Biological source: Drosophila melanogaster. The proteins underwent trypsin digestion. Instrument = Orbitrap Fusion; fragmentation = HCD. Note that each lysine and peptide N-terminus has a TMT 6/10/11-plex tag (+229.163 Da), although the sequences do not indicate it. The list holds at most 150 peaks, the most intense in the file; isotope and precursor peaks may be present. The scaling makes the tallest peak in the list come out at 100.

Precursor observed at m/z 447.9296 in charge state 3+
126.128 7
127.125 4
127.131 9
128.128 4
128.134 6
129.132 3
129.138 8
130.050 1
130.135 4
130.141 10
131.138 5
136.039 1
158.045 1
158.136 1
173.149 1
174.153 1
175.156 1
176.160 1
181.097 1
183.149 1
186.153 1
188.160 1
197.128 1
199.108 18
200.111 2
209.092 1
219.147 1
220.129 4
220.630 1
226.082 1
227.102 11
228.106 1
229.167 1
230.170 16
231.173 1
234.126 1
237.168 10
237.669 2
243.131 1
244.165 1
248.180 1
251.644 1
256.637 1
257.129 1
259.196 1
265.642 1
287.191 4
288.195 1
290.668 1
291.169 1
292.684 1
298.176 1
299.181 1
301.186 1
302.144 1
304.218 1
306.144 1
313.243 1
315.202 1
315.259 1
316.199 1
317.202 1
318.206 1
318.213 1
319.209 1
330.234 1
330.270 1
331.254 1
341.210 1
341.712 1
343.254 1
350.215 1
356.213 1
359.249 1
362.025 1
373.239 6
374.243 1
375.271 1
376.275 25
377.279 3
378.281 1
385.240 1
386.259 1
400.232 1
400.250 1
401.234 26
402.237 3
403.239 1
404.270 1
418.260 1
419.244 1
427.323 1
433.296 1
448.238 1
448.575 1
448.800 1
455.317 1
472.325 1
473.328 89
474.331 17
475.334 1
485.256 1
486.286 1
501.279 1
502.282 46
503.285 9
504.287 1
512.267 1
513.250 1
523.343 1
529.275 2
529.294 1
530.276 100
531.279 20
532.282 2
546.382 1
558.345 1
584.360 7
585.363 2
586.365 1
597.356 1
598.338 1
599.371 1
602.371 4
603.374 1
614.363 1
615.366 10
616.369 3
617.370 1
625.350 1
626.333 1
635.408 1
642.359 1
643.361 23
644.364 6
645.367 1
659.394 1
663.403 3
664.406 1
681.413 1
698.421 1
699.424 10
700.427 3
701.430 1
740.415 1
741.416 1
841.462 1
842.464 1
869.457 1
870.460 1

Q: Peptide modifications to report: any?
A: No reportable modification.

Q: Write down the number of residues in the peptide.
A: 8 residues long.

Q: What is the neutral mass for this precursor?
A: 1340.767 Da [(m/z − 1.00728) × 3].

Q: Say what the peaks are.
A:
126.13 → reporter ion
127.13 → reporter ion
127.13 → reporter ion
128.13 → reporter ion
128.13 → reporter ion
129.13 → reporter ion
129.14 → reporter ion
130.14 → reporter ion
130.14 → reporter ion
131.14 → reporter ion
199.11 → internal PE-CO
200.11 → internal PE-CO isotope
209.09 → internal PE-H2O
227.10 → internal PE
228.11 → internal PE isotope
230.17 → cleaved tag
231.17 → cleaved tag isotope
237.17 → y2++
237.67 → y2++ isotope
259.20 → a1
287.19 → b1
288.20 → b1 isotope
292.68 → y3-H2O++
341.21 → y4-H2O++
341.71 → y4-H2O++ isotope
350.22 → y4++
359.25 → y1-NH3
373.24 → a2
374.24 → a2 isotope
376.28 → y1
377.28 → y1 isotope
378.28 → y1 2nd isotope
401.23 → b2
402.24 → b2 isotope
403.24 → b2 2nd isotope
455.32 → y2-H2O
473.33 → y2
474.33 → y2 isotope
475.33 → y2 2nd isotope
502.28 → a3
503.29 → a3 isotope
504.29 → a3 2nd isotope
512.27 → b3-H2O
513.25 → b3-NH3
530.28 → b3
531.28 → b3 isotope
532.28 → b3 2nd isotope
584.36 → y3-H2O
585.36 → y3-H2O isotope
586.37 → y3-H2O 2nd isotope
602.37 → y3
603.37 → y3 isotope
615.37 → a4
616.37 → a4 isotope
617.37 → a4 2nd isotope
625.35 → b4-H2O
626.33 → b4-NH3
643.36 → b4
644.36 → b4 isotope
645.37 → b4 2nd isotope
681.41 → y4-H2O
699.42 → y4
700.43 → y4 isotope
701.43 → y4 2nd isotope
740.42 → b5
741.42 → b5 isotope
841.46 → a6
842.46 → a6 isotope
869.46 → b6
870.46 → b6 isotope

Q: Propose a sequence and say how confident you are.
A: GNELPEPK
Certainty: confident, 99%